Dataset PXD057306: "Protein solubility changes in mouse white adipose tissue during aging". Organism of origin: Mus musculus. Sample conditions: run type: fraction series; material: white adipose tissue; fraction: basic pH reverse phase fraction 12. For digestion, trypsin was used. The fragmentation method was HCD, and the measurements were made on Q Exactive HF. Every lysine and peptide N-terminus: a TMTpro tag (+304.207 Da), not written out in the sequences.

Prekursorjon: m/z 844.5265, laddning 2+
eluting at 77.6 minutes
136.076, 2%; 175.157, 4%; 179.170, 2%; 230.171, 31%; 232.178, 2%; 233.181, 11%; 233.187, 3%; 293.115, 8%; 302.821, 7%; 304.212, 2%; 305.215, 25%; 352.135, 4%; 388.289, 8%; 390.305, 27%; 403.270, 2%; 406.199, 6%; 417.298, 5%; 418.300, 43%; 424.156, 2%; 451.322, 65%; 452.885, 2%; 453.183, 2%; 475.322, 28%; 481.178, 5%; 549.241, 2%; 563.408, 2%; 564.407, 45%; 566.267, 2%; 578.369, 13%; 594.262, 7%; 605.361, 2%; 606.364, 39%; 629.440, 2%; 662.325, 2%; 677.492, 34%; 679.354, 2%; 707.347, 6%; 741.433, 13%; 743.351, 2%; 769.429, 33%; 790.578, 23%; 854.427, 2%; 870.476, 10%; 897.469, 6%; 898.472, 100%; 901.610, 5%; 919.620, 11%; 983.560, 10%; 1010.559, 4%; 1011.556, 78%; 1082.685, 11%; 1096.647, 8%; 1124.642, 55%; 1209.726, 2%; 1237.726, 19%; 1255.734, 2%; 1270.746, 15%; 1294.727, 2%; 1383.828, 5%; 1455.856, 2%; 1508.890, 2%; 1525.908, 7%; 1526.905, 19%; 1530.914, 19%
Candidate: LGMYELLLK
Confidence: near certain
Mods: only the fixed ones | Formula: C67[13C]14H136N12[15N]4O19S | Calculated monoisotopic mass: 1687.0239 Da | Error: +8.6 ppm | Share of listed intensity explained: 81% | Backbone bonds with an ion: 8 of 8 | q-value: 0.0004 | Protein match: Inter alpha-trypsin inhibitor, heavy chain 4 (Itih4, A6X935) | Protein positions: 154-162 | Organism: Mus musculus | Neutral mass: 1687.038 Da
Annotation:
- Imm-Y, 136.076
- int YE, 293.115
- intact tag, 305.215
- int GMY, 352.135
- a1, 390.305
- int YEL, 406.199
- b1, 418.300
- int MYE, 424.156
- y1, 451.322
- b2, 475.322
- int GMYE, 481.178
- y2, 564.407
- a3, 578.369
- b3, 606.364
- y3, 677.492
- a4, 741.433
- b4, 769.429
- y4, 790.578
- a5, 870.476
- b5, 898.472
- y5-H2O, 901.610
- y5, 919.620
- a6, 983.560
- b6, 1011.556
- y6, 1082.685
- a7, 1096.647
- b7, 1124.642
- a8, 1209.726
- b8, 1237.726
- y8, 1270.746